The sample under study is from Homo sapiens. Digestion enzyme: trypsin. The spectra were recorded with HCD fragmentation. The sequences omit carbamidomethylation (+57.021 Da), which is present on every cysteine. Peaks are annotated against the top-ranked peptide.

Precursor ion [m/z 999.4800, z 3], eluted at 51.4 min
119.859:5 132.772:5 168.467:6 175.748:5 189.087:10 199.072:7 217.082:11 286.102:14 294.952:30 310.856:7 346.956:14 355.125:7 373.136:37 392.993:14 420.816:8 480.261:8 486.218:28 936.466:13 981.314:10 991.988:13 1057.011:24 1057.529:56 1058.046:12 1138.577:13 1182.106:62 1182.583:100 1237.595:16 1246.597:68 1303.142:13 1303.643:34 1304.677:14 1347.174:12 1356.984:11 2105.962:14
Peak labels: a2 = 189.087 | b2-H2O = 199.072 | b2 = 217.082 | b3-H2O = 286.102 | b4-H2O = 373.136 | b5-H2O = 486.218 | y15(2+) = 936.466 | y16-NH3(2+) = 991.988 | y17(2+) = 1057.011 | y18(2+) = 1138.577 | y20-H2O(2+) = 1237.595 | y20(2+) = 1246.597 | y21(2+) = 1303.142 | y21(2+)+i = 1303.643
Peptide candidates:
1) DTSSLESYLQTELHLYTEQSHKEEK picked at isotope +1, probability 0.90
PTMs: none
Chemical formula: C129H199N33O49
Matched intensity: 43%
Bond coverage: 6 of 24
Protein match: Centromere/kinetochore protein zw10 homolog (ZW10, O43264)
Residues: 194-218
Taxon: Homo sapiens
Observed mass: 2995.418 Da (M+1 peak)
Residues the ladder does not order: D1-T2, E6-S7, L9-Q10, T11-K25